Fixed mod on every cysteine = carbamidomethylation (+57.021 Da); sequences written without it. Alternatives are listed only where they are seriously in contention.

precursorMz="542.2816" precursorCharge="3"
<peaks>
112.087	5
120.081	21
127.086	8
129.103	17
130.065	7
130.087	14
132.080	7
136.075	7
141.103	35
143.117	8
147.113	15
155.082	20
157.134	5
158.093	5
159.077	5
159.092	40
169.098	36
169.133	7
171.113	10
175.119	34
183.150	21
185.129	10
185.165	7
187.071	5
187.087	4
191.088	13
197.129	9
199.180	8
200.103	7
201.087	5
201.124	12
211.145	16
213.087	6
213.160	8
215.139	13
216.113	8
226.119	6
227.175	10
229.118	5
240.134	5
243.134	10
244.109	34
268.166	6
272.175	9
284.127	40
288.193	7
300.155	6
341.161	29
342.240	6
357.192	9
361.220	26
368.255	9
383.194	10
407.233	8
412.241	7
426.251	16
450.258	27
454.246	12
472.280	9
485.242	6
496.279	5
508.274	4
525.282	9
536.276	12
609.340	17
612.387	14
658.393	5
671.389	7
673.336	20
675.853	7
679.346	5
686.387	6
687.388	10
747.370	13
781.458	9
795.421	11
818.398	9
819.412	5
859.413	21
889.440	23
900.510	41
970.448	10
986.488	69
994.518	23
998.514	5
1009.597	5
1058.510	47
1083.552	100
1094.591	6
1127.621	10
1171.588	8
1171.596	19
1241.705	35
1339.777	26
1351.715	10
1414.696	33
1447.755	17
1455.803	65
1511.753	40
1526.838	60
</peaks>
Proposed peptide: LPGWIAQWHEM(+15.99)IK (0.99)
Chemical formula: C77H113N19O18S
Error: -0.1 ppm
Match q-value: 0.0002
Protein's organism: Streptomyces rimosus
Order not shown by the fragments: A6-Q7, M11-I12
Explained peaks: 147.113 [y1] | 407.233 [y3] | 536.276 [y4] | 673.336 [y5] | 859.413 [y6] | 1058.510 [y8] | 1171.596 [y9] | 679.346 [y10^2+] | 1414.696 [y11] | 1511.753 [y12] | 211.145 [b2] | 268.166 [b3] | 454.246 [b4] | 129.103 [y1-H2O] | 130.087 [y1-NH3] | 472.280 [y4-CH4SO] | 609.340 [y5-CH4SO] | 795.421 [y6-CH4SO] | 970.448 [y7-NH3] | 994.518 [y8-CH4SO] | 1447.755 [y12-CH4SO] | 747.370 [y12-H2O^2+] | 183.150 [a2] | 426.251 [a4] | 341.161 [int PGW] | 357.192 [int GWI] | 525.282 [int PGWIA] | 159.092 [Imm-W]

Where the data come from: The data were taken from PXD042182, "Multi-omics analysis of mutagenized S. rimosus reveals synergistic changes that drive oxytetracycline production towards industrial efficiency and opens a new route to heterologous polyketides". The sample was obtained from Streptomyces rimosus subsp. rimosus. The sample: material: cells. The proteins underwent trypsin digestion. Data acquired on Q Exactive HF. Fragment m/z values are singly charged equivalents where a charge could be assigned, and as recorded otherwise.